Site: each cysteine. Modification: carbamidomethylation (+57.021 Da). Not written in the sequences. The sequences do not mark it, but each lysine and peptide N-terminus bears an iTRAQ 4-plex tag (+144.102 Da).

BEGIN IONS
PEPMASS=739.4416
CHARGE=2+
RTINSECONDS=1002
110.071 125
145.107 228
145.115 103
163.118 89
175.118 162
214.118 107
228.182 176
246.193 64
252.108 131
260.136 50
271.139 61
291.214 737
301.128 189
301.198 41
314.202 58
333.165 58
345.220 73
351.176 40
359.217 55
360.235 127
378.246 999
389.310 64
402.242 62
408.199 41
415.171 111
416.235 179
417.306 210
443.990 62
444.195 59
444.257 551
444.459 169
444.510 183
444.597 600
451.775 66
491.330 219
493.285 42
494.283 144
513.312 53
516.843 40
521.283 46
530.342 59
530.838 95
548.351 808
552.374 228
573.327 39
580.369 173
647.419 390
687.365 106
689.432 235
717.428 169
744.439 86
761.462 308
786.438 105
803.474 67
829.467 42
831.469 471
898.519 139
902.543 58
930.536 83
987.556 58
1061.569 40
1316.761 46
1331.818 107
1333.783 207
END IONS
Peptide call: KYHNVGLSK
Confidence in the match: confident
Modified residues: only the fixed ones | Precursor error: -6.2 ppm | Intensity explained: 64% | Bond coverage: 8 of 8 | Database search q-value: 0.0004 | From protein: Heterogeneous nuclear ribonucleoprotein D0 (HNRNPD, Q14103) | Species: Homo sapiens | Measured neutral mass: 1476.869 Da | Order taken from the database: none
Fragment assignments: 110.071 [imm(H)]; 214.118 [NV internal]; 252.108 [HN internal]; 271.139 [NVG internal]; 291.214 [y1]; 301.128 [YH internal]; 351.176 [HNV internal]; 360.235 [y2-H2O]; 378.246 [y2]; 389.310 [a1]; 408.199 [HNVG internal]; 415.171 [YHN internal]; 416.235 [b4²⁺]; 417.306 [b1]; 491.330 [y3]; 494.283 [b6²⁺]; 530.342 [y4-H2O]; 548.351 [y4]; 552.374 [a2]; 580.369 [b2]; 647.419 [y5]; 689.432 [a3]; 717.428 [b3]; 744.439 [y6-NH3]; 761.462 [y6]; 803.474 [a4]; 831.469 [b4]; 898.519 [y7]; 902.543 [a5]; 930.536 [b5]; 987.556 [b6]

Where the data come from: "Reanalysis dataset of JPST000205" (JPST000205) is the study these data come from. The analysed material came from Homo sapiens. Sample conditions: strain: HCT116; material: cells; health: colorectal cancer; itraq mix: metastatic clone (116, 117) vs non-metastatic parent clone (114, 115). The digestion used trypsin. Instrument = LTQ Orbitrap Velos.